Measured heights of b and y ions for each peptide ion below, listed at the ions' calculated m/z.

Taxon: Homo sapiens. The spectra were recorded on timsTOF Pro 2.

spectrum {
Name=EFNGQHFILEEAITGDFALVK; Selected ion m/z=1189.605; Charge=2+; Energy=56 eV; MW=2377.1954
m/z	intensidad	asignación
1405.757	52	y13
1215.579	100	b10
1163.631	74	y11
1086.537	93	b9
860.369	79	b7
850.467	47	y8
749.419	88	y7
713.300	62	b6
692.398	70	y6
577.371	48	y5
430.302	52	y4
}

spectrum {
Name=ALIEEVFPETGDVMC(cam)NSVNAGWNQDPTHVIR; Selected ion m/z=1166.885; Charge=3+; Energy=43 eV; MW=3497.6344
m/z	intensidad	asignación
1507.740	98	y13
1099.515	61	y19 2+
1079.559	26	y9
899.487	79	b8
802.435	100	b7
722.431	57	y6
655.366	72	b6
556.298	82	b5
}

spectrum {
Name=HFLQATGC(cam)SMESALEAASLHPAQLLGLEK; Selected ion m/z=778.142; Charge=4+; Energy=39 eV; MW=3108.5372
m/z	intensidad	asignación
1305.753	29	y12
1262.529	22	b11
1206.599	46	y23 2+
1133.487	30	b10
1105.636	39	y10
1071.491	27	b20 2+
1054.556	37	y20 2+
1002.446	63	b9
989.036	36	y19 2+
968.578	51	y9
924.515	23	y18 2+
915.414	20	b8
880.999	60	y17 2+
845.480	51	y16 2+
800.488	25	y7
788.938	45	y15 2+
755.383	67	b7
724.417	85	y14 2+
698.362	25	b6
688.898	29	y13 2+
653.380	43	y12 2+
609.864	62	y11 2+
597.314	34	b5
559.345	41	y5
553.322	100	y10 2+
526.277	57	b4
501.727	66	b9 2+
446.261	73	y4
398.219	55	b3
349.685	45	b6 2+
285.135	50	b2
}

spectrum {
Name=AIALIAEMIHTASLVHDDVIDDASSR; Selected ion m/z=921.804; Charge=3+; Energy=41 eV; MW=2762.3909
m/z	intensidad	asignación
1328.608	8	y12
1290.142	47	y24 2+
1254.624	23	y23 2+
1229.539	24	y11
1198.082	44	y22 2+
1141.540	50	y21 2+
1106.021	64	y20 2+
1092.480	13	y10
1041.500	55	y19 2+
977.453	37	y9
975.979	100	y18 2+
862.427	23	y8
813.454	20	b8
764.866	13	y14 2+
763.358	82	y7
682.413	43	b7
664.807	43	y12 2+
661.860	71	b13 2+
650.274	26	y6
615.273	50	y11 2+
553.371	32	b6
535.247	31	y5
482.334	29	b5
420.220	41	y4
382.183	26	y7 2+
369.250	21	b4
256.166	48	b3
}

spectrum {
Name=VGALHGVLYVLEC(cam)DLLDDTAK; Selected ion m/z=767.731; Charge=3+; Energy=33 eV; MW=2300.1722
m/z	intensidad	asignación
1526.767	43	b14
1292.604	21	y11
1251.710	43	b12
1179.520	48	y10
1122.667	34	b11
1050.477	32	y9
1009.583	4	b10
910.515	24	b9
890.447	64	y8
834.413	63	y14 2+
777.871	100	y13 2+
775.420	37	y7
763.887	55	b14 2+
747.451	18	b8
662.336	54	y6
646.806	41	y11 2+
626.358	80	b12 2+
561.837	50	b11 2+
549.251	35	y5
525.742	53	y9 2+
505.295	43	b10 2+
434.225	34	y4
}

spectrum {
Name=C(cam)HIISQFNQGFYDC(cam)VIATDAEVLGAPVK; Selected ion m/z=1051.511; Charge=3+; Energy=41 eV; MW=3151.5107
m/z	intensidad	asignación
1542.820	38	y15
1332.615	84	b11
1315.134	30	y24 2+
1283.721	32	y13
1235.544	44	b21 2+
1185.547	32	b10
1170.636	36	y12
1134.054	53	y21 2+
1128.526	23	b9
1099.599	70	y11
1077.990	36	b18 2+
1027.467	46	b17 2+
998.552	37	y10
991.948	88	b16 2+
935.406	86	b15 2+
886.424	46	b7
883.525	32	y9
805.856	52	b13 2+
748.343	77	b12 2+
739.356	19	b6
666.811	100	b11 2+
593.277	43	b10 2+
584.377	56	y6
524.265	70	b4
414.271	56	y4
343.234	81	y3
}